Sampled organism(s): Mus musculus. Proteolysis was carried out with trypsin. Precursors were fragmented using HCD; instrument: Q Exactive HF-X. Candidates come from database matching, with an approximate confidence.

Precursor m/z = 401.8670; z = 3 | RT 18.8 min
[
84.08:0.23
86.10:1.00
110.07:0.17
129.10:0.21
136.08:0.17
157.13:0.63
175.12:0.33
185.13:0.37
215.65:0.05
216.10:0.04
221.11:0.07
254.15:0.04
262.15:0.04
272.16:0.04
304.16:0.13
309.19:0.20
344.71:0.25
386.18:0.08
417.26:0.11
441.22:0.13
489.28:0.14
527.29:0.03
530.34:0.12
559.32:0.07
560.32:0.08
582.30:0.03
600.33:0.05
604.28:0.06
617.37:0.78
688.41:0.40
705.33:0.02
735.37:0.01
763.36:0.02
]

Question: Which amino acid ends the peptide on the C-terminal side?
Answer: It is arginine (R).

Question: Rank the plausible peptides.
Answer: NRDLTYHER
Probability correct: 99%
Competing matches: none found

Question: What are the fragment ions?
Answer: y1+ +R 175.12 | y2+ +E 304.16 | y3+ +H 441.22 | y3++ 221.11 | y4+ +Y 604.28 | y5+ +T 705.33 | b3+ +NRD 386.18 | b5-H2O+ 582.30 | imm(L/I) 86.10 | imm(H) 110.07 | imm(Y) 136.08

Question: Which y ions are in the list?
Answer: y1, y2, y3, y4 and y5.